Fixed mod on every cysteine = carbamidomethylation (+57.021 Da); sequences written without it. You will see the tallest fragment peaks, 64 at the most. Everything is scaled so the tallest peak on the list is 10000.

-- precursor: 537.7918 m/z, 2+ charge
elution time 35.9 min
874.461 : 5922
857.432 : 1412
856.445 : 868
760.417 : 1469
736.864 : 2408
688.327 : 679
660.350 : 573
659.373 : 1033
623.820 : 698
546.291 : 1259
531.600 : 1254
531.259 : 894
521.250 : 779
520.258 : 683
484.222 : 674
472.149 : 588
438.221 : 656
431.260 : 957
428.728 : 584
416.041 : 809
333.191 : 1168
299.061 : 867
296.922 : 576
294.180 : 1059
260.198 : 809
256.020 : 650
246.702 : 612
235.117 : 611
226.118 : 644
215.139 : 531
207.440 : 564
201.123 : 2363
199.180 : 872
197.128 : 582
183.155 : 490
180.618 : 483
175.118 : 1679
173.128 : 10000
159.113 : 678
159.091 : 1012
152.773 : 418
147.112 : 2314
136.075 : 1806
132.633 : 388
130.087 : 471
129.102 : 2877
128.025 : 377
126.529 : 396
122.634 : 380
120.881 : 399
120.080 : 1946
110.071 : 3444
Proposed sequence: TVNTIDLGNK (prob. 99%)
Chemical formula: C45H79N13O17
Theoretical neutral mass: 1073.5717 Da
Mass error: -2.5 ppm
Matched intensity: 50%
Protein match: Inositol 1,4,5-trisphosphate-gated calcium channel ITPR2 (ITPR2, Q14571)
Position in protein: 1826-1835
Taxon: Homo sapiens
Precursor neutral mass: 1073.569 Da
Termini: one end was not made by the enzyme
Order not shown by the fragments: T1-V2, L7-N9
Explained peaks:
129.102 → y(1)-H2O
130.087 → y(1)-NH3
147.112 → y(1)
173.128 → a(2)
197.128 → internal TI-H2O
201.123 → b(2)
215.139 → internal TI
428.728 → y(8)-H2O^2
431.260 → y(4)
546.291 → y(5)
659.373 → y(6)
760.417 → y(7)
856.445 → y(8)-H2O
857.432 → y(8)-NH3
874.461 → y(8)

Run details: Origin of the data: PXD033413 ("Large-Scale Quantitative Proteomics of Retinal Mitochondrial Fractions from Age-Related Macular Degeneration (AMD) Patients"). Sample organism: Homo sapiens. Conditions of this sample: material: retinal pigment epithelium, organelle-enriched fraction; clinical group: early AMD (Minnesota Grading System stage 2). The proteins had been digested by trypsin. Source instrument: Orbitrap Fusion Lumos.